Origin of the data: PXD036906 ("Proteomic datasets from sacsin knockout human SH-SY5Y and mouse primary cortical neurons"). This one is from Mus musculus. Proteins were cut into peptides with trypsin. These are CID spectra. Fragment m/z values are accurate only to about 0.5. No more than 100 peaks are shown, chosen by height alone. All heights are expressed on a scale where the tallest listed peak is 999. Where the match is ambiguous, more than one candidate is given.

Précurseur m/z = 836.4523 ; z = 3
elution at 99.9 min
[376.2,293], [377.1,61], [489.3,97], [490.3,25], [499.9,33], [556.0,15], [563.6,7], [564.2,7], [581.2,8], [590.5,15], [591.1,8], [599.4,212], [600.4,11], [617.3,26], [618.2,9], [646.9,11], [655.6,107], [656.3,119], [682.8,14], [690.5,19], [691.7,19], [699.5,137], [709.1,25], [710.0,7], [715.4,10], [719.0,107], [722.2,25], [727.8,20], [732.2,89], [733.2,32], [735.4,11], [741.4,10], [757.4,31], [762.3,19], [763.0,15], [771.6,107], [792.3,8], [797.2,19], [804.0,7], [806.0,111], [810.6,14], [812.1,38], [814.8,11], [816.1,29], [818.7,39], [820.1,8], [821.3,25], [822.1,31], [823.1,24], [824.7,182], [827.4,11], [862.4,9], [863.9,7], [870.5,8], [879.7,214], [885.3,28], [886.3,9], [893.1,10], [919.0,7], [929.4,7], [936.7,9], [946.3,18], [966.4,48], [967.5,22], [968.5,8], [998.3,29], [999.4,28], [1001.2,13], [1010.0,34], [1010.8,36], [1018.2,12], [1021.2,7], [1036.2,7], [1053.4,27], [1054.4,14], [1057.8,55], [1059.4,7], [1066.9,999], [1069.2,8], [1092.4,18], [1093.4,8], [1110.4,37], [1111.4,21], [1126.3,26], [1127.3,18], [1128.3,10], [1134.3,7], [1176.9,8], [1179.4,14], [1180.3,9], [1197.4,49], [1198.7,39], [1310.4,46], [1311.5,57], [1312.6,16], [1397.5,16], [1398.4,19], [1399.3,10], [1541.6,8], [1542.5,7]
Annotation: [(376.2, "y1+"), (377.1, "y1+ isotope"), (489.3, "y2+"), (490.3, "y2+ isotope"), (617.3, "y3+"), (618.2, "y3+ isotope"), (655.6, "y10++ or b9++"), (699.5, "b10++"), (719.0, "b11-H2O++"), (722.2, "b4+"), (727.8, "b11++"), (732.2, "y4+"), (733.2, "y4+ isotope"), (771.6, "b12++"), (806.0, "b13-H2O++"), (885.3, "b5+"), (886.3, "b5+ isotope"), (966.4, "y6+"), (967.5, "y6+ isotope"), (998.3, "b6+"), (1010.0, "b16++"), (1053.4, "y7+"), (1054.4, "y7+ isotope"), (1066.9, "b17++"), (1110.4, "y8+"), (1111.4, "y8+ isotope"), (1126.3, "b7+"), (1127.3, "b7+ isotope")]
Rank 1: [TMT6plex]-YSLEYIQALSGSSFDQIK[TMT6plex]
Match confidence: 0.99
PTMs: a TMT 6/10/11-plex tag on the N-terminus and a TMT 6/10/11-plex tag on K18; Explained intensity: 58%; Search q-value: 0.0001; Protein's organism: Mus musculus; Measured neutral mass: 2506.335 Da